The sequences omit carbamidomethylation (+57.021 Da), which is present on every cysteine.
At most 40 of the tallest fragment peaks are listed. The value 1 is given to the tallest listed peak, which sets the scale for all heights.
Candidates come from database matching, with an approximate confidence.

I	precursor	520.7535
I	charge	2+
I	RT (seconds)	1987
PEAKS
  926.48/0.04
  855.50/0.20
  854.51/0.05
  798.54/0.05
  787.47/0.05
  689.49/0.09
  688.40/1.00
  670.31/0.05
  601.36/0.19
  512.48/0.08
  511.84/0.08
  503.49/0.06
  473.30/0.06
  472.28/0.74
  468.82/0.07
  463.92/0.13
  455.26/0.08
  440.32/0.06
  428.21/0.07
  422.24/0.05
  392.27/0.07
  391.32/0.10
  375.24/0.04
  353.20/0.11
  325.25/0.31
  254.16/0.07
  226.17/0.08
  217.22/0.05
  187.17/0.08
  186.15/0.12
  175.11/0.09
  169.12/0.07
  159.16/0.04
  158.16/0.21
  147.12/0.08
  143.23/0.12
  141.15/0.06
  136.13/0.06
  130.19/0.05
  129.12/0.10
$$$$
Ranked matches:
#1 [Gln->pyro-Glu]-QAAVSEPAER, confident
Modifications: cyclisation to pyroglutamate on the N-terminus | Chemical formula: C43H69N13O17 | Matched intensity: 66%
Identified fragments:
158.16: y1-NH3
175.11: y1
226.17: a3
254.16: b3
325.25: a4
353.20: b4
375.24: y3
422.24: b5-H2O
440.32: b5
455.26: y4-NH3
472.28: y4
473.30: y4 isotope
511.84: parent-H2O 2+
601.36: y5
670.31: y6-H2O
688.40: y6
689.49: y6 isotope
787.47: y7

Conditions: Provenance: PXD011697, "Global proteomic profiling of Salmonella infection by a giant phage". Organism(s): Salmonella phage SPN3US. Sample details: material: cells; medium: M9CA medium with glucose. Proteins were digested with trypsin. Acquisition instrument: Orbitrap Fusion Lumos. MS2 resolution: low (0.5 m/z tolerance).